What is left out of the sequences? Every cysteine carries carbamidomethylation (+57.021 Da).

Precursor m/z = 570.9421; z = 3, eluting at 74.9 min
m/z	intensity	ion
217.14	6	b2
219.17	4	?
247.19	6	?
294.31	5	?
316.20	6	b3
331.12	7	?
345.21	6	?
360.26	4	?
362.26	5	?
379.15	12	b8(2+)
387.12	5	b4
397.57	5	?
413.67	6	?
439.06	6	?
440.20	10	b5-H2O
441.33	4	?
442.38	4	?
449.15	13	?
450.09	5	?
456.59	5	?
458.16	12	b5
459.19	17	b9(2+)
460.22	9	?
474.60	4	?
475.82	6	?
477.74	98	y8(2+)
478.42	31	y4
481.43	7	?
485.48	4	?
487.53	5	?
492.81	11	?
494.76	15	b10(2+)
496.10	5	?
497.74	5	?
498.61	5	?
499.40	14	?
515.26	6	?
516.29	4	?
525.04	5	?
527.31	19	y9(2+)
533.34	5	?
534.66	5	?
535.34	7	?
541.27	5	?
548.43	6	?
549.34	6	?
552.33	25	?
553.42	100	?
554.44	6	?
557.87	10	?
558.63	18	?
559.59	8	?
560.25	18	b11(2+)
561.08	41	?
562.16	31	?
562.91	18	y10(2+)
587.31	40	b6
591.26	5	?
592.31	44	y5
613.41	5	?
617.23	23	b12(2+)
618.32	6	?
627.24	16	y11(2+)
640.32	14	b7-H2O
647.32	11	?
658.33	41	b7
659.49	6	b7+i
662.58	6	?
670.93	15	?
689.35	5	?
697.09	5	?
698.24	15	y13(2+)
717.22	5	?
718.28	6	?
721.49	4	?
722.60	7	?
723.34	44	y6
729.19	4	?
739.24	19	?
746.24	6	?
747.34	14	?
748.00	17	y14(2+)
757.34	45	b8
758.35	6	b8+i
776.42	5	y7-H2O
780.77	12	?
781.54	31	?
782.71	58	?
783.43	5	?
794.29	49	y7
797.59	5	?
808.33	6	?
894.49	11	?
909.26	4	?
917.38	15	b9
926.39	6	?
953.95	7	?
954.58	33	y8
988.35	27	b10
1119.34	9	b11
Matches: {"SEVAAEAVCAMNPDLK(+6)": "99%"}
PTMs: a heavy SILAC label on K16
Calculated mass: 1709.8060 Da
Precursor mass error: -0.9 ppm
Explained intensity: 50%
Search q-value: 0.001
From protein: Ubiquitin-activating enzyme E1 1 (UBA1, P22515)
Location: 495-510
Measured neutral mass: 1709.804 Da
Stretches of unproven order: S1-E2, P13-K16

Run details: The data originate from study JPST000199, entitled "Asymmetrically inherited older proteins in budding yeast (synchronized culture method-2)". This one is from Saccharomyces cerevisiae. The study seeks yeast proteins whose older copies are preferentially retained by mother cells at division, which may contribute to replicative aging. Virgin G1 cells were grown through one synchronized cycle while newly synthesized proteins were labelled with stable-isotope amino acids; mother and daughter cells were then separated and their proteomes analysed in three datasets, each fractionated. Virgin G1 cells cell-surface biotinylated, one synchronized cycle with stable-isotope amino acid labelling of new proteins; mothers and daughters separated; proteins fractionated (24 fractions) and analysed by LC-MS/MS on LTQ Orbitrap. The sample: run type: fraction series; material: daughter cells; time: one synchronized cell cycle from virgin G1 cells; fraction: 2. Peptides were generated by digestion with trypsin. MS used: LTQ Orbitrap. MS2 resolution: low (0.5 m/z tolerance).